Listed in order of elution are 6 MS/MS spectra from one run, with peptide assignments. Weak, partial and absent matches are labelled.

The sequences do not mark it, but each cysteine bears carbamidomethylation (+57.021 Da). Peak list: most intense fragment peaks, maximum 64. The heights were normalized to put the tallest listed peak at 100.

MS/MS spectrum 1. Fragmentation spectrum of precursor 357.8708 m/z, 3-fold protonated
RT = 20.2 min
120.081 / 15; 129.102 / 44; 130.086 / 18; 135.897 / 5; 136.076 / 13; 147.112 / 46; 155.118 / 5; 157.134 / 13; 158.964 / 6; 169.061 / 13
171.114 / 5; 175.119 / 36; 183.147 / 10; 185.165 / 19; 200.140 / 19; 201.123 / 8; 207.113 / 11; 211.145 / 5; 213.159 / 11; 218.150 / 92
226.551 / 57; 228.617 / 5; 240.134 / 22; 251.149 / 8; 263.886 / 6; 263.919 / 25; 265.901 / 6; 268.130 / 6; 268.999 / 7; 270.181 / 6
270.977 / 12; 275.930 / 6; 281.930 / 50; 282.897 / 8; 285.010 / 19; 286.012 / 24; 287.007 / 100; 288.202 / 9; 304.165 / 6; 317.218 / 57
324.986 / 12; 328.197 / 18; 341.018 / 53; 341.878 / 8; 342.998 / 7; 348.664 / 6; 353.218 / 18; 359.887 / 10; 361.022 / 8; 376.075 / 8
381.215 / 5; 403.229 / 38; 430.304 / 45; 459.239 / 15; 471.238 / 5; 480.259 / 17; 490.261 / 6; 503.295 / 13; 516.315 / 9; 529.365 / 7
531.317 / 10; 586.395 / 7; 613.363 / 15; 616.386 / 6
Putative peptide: KAQMPIVER (0.90)
PTMs: none; Precursor mass error: -0.1 ppm; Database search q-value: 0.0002
Fragment matches: [(175.12, "y1"), (200.14, "b2"), (304.17, "y2"), (328.20, "b3"), (403.23, "y3"), (459.24, "b4"), (516.32, "y4"), (613.36, "y5")]

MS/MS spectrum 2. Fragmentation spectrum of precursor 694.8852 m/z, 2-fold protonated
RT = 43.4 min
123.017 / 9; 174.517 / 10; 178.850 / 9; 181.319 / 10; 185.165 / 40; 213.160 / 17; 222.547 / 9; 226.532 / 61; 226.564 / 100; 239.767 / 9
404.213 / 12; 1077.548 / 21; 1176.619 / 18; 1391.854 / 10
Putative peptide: LVVGSSTEVIAGEK (0.60)
Fragment matches: [(185.17, "a2"), (213.16, "b2"), (404.21, "y4"), (1077.55, "y11"), (1176.62, "y12")]

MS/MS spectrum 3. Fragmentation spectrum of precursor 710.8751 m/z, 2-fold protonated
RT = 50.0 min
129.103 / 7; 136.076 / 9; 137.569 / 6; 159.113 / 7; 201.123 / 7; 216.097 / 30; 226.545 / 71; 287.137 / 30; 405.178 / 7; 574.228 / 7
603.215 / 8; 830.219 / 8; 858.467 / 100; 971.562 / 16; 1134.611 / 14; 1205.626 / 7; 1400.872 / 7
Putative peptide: TNAYLPATEVSVR (0.90)
PTMs: none; Precursor mass error: -0.1 ppm; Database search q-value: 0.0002
Fragment matches: [(136.08, "imm(Y)"), (216.10, "b2"), (287.14, "b3"), (858.47, "y8"), (971.56, "y9"), (1134.61, "y10")]

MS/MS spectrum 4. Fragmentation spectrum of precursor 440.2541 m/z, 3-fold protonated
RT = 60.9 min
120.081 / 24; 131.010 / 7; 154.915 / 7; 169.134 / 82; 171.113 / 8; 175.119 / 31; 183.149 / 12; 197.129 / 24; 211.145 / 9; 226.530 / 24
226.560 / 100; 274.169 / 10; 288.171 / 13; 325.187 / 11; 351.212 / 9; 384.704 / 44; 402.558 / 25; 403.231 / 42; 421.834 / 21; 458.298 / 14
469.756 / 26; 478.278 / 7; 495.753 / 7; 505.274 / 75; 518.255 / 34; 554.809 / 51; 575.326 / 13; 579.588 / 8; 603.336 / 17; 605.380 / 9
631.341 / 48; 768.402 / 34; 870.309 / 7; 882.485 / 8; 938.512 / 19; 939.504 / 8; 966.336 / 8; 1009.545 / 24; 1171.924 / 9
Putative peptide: LPVAGLHIDLDR (0.99)
PTMs: none; Precursor mass error: -0.0 ppm; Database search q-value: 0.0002
Fragment matches: [(169.13, "PV-CO internal"), (171.11, "VA internal"), (175.12, "y1"), (183.15, "a2"), (197.13, "PV internal"), (211.15, "b2"), (325.19, "PVAG internal"), (384.70, "y6++"), (402.56, "y11+++"), (403.23, "y3"), (469.76, "y8++"), (505.27, "y9++"), (518.26, "y4"), (554.81, "y10++"), (603.34, "y11++"), (631.34, "y5"), (768.40, "y6"), (938.51, "y8"), (1009.55, "y9")]

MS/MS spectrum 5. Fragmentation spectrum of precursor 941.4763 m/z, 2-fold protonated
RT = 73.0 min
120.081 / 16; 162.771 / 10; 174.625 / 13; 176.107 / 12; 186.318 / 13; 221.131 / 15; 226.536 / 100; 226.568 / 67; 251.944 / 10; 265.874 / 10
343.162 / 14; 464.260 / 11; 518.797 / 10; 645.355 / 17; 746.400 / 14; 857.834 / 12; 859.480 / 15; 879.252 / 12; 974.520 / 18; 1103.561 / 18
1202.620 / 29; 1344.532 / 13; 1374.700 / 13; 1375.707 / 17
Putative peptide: FTSTATAVEDITALQEGK (0.90)
PTMs: none; Precursor mass error: +0.7 ppm; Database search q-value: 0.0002
Fragment matches: [(120.08, "imm(F)"), (221.13, "a2"), (645.36, "y6"), (746.40, "y7"), (859.48, "y8"), (974.52, "y9"), (1103.56, "y10"), (1202.62, "y11"), (1374.70, "y13"), (1375.71, "y13 iso1")]

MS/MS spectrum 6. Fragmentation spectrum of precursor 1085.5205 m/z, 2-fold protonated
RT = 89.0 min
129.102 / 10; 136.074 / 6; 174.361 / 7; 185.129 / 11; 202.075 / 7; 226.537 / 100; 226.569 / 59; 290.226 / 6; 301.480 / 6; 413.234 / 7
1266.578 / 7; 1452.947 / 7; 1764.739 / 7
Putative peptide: AIIDYAQEYWNIESTKPE (0.60)
Fragment matches: [(136.07, "imm(Y)"), (185.13, "b2"), (413.23, "b4"), (1266.58, "y10")]

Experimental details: The sample derives from Fomitopsis pinicola. Digestion: trypsin. Measurements were performed with Orbitrap Exploris 480 as the instrument.